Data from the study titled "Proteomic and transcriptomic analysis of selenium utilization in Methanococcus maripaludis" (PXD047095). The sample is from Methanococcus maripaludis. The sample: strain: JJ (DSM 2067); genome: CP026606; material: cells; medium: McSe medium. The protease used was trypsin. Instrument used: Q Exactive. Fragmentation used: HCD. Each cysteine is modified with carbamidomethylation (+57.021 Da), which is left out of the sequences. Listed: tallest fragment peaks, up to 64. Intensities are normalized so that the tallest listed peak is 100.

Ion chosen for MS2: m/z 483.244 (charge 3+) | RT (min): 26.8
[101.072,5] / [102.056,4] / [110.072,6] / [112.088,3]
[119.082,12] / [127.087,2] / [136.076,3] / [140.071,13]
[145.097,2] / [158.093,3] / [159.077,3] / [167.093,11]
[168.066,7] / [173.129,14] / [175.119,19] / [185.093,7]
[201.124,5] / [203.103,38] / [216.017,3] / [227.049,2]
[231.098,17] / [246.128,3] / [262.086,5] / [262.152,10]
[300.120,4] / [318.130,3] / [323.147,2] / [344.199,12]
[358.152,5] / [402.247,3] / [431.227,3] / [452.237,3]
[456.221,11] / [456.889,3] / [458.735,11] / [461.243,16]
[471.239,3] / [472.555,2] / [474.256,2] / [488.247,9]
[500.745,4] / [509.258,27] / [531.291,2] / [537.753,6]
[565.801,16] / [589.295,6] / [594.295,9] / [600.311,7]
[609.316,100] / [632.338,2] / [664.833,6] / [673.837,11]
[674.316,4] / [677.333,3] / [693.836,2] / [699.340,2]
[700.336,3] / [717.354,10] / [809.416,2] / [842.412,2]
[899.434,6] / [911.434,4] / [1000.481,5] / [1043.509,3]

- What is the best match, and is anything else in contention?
  TESLTGGDREVQR
Conf.: secure, 99%
Other contenders: n/a

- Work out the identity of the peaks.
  [(609.316, "y11²⁺"), (203.103, "a2"), (509.258, "y9²⁺"), (175.119, "y1"), (231.098, "b2"), (565.801, "y10²⁺"), (173.129, "SL-CO internal"), (344.199, "y5²⁺"), (458.735, "y8²⁺"), (673.837, "y12²⁺"), (600.311, "y11-H2O²⁺"), (664.833, "y12-H2O²⁺"), (101.072, "imm(Q)"), (201.124, "SL internal"), (1000.481, "y9-NH3"), (300.120, "b3-H2O"), (102.056, "imm(E)"), (500.745, "y9-NH3²⁺"), (159.077, "TG internal"), (402.247, "y3"), (158.093, "y1-NH3"), (112.088, "imm(R-NH3)"), (318.130, "b3"), (842.412, "y7-NH3"), (531.291, "y4")]

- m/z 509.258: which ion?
  It is y9²⁺ at m/z 509.258: the last 9 residues (TGGDREVQR), charge 2+.

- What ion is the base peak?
  The m/z 609.316 peak is y11²⁺, meaning the last 11 residues (SLTGGDREVQR), charge 2+.